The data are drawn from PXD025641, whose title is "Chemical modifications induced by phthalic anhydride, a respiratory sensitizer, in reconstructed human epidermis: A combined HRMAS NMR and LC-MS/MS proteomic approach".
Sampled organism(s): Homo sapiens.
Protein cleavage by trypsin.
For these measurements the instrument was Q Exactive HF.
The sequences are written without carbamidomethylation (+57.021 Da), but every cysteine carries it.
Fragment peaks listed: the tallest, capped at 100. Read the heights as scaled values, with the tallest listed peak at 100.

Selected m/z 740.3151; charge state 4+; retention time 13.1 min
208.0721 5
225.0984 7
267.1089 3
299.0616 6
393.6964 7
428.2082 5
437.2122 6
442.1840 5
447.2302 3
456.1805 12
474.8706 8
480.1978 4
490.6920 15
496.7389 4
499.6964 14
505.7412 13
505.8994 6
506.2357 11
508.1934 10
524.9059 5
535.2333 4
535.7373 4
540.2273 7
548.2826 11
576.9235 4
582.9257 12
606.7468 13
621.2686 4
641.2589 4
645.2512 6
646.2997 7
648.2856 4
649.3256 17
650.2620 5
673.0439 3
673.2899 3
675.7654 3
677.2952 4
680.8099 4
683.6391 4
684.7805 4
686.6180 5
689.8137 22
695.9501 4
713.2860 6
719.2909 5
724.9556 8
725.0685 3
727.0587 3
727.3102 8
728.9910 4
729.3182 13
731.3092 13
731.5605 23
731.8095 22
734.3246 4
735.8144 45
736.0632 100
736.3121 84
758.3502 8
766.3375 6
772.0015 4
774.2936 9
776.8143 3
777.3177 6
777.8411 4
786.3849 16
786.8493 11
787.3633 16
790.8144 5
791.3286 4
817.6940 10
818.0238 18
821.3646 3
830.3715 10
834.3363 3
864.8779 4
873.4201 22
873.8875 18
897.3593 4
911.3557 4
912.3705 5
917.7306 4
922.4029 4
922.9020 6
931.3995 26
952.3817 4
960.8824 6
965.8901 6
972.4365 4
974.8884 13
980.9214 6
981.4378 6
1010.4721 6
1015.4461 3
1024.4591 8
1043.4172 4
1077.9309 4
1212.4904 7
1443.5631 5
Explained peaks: none
Plausible peptides: no peptide assigned